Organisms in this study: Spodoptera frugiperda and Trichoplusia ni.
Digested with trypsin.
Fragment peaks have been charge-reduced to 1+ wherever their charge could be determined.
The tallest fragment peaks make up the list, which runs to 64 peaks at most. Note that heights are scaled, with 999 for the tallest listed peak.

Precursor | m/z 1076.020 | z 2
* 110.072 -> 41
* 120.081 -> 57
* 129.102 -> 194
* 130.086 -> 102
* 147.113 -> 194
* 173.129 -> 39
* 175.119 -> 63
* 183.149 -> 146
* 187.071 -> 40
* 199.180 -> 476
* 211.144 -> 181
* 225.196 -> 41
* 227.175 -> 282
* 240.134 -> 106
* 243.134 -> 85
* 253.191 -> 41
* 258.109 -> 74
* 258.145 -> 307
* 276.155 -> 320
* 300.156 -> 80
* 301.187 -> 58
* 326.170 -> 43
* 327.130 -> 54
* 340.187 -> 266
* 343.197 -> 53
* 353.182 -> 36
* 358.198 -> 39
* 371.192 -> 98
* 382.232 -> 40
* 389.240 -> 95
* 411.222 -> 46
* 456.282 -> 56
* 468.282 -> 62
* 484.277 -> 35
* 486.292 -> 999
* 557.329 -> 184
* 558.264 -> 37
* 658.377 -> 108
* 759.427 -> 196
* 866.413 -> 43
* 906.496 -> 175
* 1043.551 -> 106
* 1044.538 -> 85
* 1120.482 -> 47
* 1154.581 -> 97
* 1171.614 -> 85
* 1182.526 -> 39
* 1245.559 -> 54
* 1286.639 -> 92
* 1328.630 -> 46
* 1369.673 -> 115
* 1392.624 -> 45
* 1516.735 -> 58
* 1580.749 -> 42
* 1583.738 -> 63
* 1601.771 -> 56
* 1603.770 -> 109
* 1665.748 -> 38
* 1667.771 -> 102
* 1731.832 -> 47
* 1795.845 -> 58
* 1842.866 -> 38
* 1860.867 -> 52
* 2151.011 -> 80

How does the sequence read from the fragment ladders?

The neutral mass calculated from the precursor m/z 1076.020 and charge 2+ is 2150.025 Da.

y ladder as read from the C-terminus, with water plus a proton (19.018) as the base:
y1 147.113: +128.095 = K
y2 276.155: +129.042 = E
y3 389.240: +113.085 = L/I
y4 486.292: +97.052 = P
y5 557.329: +71.037 = A
y6 658.377: +101.048 = T
y7 759.427: +101.050 = T
y8 906.496: +147.069 = F
y9 1043.551: +137.055 = H
y10 1171.614: +128.063 = Q
y11 1286.639: +115.025 = D
y13 1580.749: +294.110 = a gap that could be F + M(+15.99), or M + Y
y14 1667.771: +87.022 = S
y 1795.845: +128.074 = a gap that could be Q, or A + G
Remaining mass between the last y ion and MH+: 355.19 = an unassigned stretch

b series, N-terminal end first, starting from the mass of a proton (1.007):
b2 227.175: +226.168 = a gap consistent with L/I + L/I
b 484.277: +257.102 = a gap that could be A + W, or C(+57.02) + P, or E + Q
b 1245.559: +761.282 = an unassigned stretch
b 1392.624: +147.065 = F
b 1665.748: +273.124 = a gap that could be C(+57.02) + L/I, or S + W

The complement of y 1795.845 lies 129.02 from b 227.175: E

So far the sequence reads [226.168 Da]E[128.074 Da]S[294.110 Da]DQHFTTAPLEK, with masses in place of the unread parts. L stands for leucine or isoleucine, which have the same mass.

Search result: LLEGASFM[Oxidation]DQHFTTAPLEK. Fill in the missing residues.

The gap of 226.168 is LL, calculated 226.168.
The gap of 128.074 is GA, calculated 128.059.
The gap of 294.110 is FM[Oxidation], calculated 294.104.
Total: 2150.035 Da calculated, 2150.025 Da from the precursor.

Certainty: 0.99
Interpreted peaks:
y(4)	486.29
a(2)	199.18
y(2)	276.16
y(2)-H2O	258.15
b(2)	227.18
PLE internal	340.19
y(7)	759.43
y(1)	147.11
y(1)-H2O	129.10
y(5)	557.33
PL internal	211.14
y(8)	906.50
PL-CO internal	183.15
y(12)-CH4SO	1369.67
y(14)-CH4SO	1603.77
y(6)	658.38
y(9)	1043.55
y(14)	1667.77
y(1)-NH3	130.09
LEGA internal	371.19
y(10)-NH3	1154.58
y(3)	389.24
y(11)	1286.64
LE internal	243.13
y(10)	1171.61
LEG internal	300.16
EGA internal	258.11
y(4)-H2O	468.28
y(13)-CH4SO	1516.74
y(16)	1795.85
F immonium	120.08
a(5)	456.28
b(11)	1245.56
y(17)-CH4SO	1860.87
y(16)-CH4SO	1731.83
b(12)-CH4SO	1328.63
APLE internal	411.22
b(12)	1392.62
y(13)	1580.75
H immonium	110.07
EG internal	187.07
b(15)	1665.75
b(5)	484.28